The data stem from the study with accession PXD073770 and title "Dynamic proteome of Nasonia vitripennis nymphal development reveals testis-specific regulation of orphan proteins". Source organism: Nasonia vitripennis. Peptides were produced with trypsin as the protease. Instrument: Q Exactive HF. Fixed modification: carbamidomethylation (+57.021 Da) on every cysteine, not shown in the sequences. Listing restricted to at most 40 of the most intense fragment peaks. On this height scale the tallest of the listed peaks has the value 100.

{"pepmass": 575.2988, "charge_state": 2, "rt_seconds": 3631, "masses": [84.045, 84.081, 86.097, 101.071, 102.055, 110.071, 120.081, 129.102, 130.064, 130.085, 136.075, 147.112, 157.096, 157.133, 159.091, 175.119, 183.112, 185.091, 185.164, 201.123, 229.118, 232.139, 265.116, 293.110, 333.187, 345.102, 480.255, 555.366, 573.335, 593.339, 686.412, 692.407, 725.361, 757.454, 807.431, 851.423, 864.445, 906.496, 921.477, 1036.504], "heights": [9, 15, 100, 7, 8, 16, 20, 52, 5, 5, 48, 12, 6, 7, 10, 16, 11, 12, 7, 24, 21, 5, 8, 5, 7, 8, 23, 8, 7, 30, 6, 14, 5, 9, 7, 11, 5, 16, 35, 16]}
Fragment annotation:
y1 175.12
y2 232.14
y3 333.19
y4 480.26
y5 593.34
y6 692.41
y7 807.43
y9 921.48
y10 1036.50
b2 229.12
a2 201.12
DGGD internal 345.10
imm. L/I 86.10
imm. F 120.08
Top candidate: LDGGDVLFTGR, probability 99%
Mods: none | Monoisotopic mass: 1148.5826 Da | Precursor error: +0.4 ppm | Bonds covered: 9 of 10 | Organism: Nasonia vitripennis | Measured neutral mass: 1148.583 Da | Stretches of unproven order: none